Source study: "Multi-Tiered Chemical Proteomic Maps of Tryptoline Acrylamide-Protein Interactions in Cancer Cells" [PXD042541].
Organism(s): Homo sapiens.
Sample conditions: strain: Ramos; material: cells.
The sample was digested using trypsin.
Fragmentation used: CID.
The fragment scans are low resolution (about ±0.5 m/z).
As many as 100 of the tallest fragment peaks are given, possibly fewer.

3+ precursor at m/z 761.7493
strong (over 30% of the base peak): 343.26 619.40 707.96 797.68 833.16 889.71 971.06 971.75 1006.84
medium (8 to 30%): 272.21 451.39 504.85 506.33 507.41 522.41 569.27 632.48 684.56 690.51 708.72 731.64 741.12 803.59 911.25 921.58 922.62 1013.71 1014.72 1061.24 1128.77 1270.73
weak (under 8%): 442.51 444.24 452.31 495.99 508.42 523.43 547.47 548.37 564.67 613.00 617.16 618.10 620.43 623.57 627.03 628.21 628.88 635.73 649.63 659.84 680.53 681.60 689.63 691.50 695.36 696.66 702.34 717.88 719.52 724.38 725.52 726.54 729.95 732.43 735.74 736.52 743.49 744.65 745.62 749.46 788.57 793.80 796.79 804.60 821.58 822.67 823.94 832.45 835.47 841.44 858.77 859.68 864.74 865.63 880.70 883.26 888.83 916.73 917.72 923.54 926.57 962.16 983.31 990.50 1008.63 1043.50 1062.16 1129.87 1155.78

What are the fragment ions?
272.21 y2+ | 343.26 y3+ | 506.33 y4+ | 619.40 y5+ | 690.51 y6+ | 803.59 y7+ | 916.73 y8+ | 1013.71 y9+ | 1128.77 y10+ | 632.48 b3+ | 719.52 b4+ | 921.58 b6+ | 1008.63 b7+ | 504.85 b7++ | 1155.78 b8+ | 1270.73 b9+ | 684.56 b10++ | 741.12 b11++ | 797.68 b12++ | 833.16 b13++ | 889.71 b14++ | 971.06 b15++ | 1006.84 b16++ | 620.43 y5+ 13C | 804.60 y7+ 13C | 917.72 y8+ 13C | 1014.72 y9+ 13C | 1129.87 y10+ 13C

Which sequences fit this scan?
[TMTpro]-LDVSSDSFDPLLALYAPR - almost certain

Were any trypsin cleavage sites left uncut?
There are none.

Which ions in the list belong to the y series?
y2, y3, y4, y5, y6, y7, y8, y9 and y10.